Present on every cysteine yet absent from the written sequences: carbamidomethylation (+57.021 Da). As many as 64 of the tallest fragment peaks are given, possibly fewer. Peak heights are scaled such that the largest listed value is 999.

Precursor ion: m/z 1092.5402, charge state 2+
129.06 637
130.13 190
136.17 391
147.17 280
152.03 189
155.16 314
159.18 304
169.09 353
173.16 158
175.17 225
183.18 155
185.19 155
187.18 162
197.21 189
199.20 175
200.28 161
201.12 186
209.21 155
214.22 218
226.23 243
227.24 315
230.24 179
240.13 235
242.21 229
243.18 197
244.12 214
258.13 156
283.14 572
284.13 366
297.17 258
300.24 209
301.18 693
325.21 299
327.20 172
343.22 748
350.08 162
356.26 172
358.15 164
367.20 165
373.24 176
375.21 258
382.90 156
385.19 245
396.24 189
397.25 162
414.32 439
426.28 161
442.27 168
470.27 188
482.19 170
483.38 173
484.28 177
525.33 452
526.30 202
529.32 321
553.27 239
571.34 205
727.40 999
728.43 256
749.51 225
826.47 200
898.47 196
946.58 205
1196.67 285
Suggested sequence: ATQLMQDVTPDAWPTWPVK
Confidence: 90%
Formula: C100H150N24O29S
Calculated mass: 2183.0721 Da
Precursor error: -2.9 ppm
Intensity explained: 39%
Bonds covered: 8 of 18
Precursor neutral mass: 2183.066 Da
Fragment annotation:
129.06: y1-H2O
147.17: y1
155.16: b2-H2O
159.18: W immonium
173.16: b2
283.14: b3-H2O
301.18: b3
325.21: y3-H2O
343.22: y3
396.24: b4-H2O
414.32: b4
529.32: y4
727.40: y6
728.43: y6 isotope
1196.67: y10

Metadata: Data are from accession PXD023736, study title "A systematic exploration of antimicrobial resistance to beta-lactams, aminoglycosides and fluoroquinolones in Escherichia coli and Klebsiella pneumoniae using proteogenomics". Sample origin: Escherichia coli. Experimental condition: material: cell pellet; medium: Mueller-Hinton II broth; time: overnight culture. For digestion, trypsin was used. Setup: Orbitrap Fusion Lumos, HCD. Fragment m/z values are accurate only to about 0.5.